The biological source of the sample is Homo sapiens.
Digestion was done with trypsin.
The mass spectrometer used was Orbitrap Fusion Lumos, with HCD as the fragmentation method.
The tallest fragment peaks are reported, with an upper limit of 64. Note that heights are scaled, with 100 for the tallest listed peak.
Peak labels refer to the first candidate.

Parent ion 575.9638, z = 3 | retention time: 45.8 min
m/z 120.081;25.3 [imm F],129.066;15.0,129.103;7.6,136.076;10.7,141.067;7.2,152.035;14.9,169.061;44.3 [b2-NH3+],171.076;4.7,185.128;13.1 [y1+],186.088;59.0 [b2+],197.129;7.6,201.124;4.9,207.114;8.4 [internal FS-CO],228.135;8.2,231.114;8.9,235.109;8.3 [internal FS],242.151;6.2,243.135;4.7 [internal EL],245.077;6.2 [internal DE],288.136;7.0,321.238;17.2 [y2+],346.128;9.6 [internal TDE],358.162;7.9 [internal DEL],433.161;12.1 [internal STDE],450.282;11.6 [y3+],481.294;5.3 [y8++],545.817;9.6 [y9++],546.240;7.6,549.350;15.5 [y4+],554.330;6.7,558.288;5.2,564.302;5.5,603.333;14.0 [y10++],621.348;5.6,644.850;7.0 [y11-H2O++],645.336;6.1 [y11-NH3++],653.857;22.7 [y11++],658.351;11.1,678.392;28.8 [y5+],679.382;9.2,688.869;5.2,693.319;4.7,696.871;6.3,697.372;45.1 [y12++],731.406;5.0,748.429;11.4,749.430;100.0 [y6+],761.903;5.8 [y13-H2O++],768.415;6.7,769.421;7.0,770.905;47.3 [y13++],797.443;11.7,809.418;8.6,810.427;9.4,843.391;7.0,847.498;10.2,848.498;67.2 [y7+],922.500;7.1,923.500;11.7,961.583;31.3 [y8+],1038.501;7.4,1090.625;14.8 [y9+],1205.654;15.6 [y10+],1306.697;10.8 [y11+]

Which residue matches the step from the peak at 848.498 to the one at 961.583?
The peaks are 113.085 apart, matching leucine or isoleucine (L/I) with residue mass 113.084.

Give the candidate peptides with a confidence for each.
GQFSTDELVAEVEK[+8.0142]R[+10.0083]
Certainty: 99%

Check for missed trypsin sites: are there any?
Missed sites: 0.